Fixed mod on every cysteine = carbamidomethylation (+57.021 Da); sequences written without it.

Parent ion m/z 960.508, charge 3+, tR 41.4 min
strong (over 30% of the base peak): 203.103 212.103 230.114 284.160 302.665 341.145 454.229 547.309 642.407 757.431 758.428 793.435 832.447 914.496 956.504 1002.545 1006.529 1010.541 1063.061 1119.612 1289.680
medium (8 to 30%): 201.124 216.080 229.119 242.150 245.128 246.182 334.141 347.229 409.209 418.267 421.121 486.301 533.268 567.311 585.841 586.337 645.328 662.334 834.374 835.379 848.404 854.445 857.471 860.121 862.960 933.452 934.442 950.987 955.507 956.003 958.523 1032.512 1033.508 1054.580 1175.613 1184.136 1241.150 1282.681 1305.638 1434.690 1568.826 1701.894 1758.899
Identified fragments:
y2	246.182
y3	347.229
y4	418.267
y5	547.309
y6	662.334
y8	832.447
y10	1002.545
y16	1568.826
y17(2+)	862.960
y18(2+)	956.003
y19(2+)	1006.529
y20(2+)	1063.061
y21(2+)	1119.612
y22(2+)	1184.136
y23(2+)	1241.150
y24(2+)	1289.680
y24(3+)	860.121
b2	203.103
y4-NH3(2+)	201.124
y17-NH3(2+)	854.445
y22-NH3(2+)	1175.613
b3-H2O	284.160
int. GIA	242.150
int. PNE	341.145
int. PNEL	454.229
int. PNELL	567.311
y18(2+) iso1	956.504
Interpretation: TTVPNELLTWRPGPTVDGIAVDEATVK
Match confidence: 0.99
Cleavages seen: 17 of 26; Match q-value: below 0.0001; Protein: Brefeldin A inhibited guanine (EmuJ_000708200, A0A068Y4W7); Precursor neutral mass: 2878.502 Da; Order not shown by the fragments: P12-D17, G18-I19, A20-V21, V26-K27
Looks chimeric with: FGEWVEVVVDDRLPTR, 2+, precursor 959.00. Ions: b3 334.141, y4 486.301, y5 642.407, y6 757.431

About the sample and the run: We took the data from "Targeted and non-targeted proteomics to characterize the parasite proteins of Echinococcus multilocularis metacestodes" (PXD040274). The specimen is from Echinococcus multilocularis. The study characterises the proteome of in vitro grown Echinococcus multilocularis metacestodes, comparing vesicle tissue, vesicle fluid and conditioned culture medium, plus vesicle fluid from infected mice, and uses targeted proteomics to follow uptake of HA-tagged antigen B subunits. Vesicle tissue lysed in 8 M urea, reduced, alkylated, short SDS-PAGE, lane cut into five slices, in-gel trypsin digestion; nanoLC C18 40-min gradient on Q Exactive, data-dependent top-10 label-free acquisition. Enzyme used for proteolysis: trypsin. Acquired with HCD fragmentation.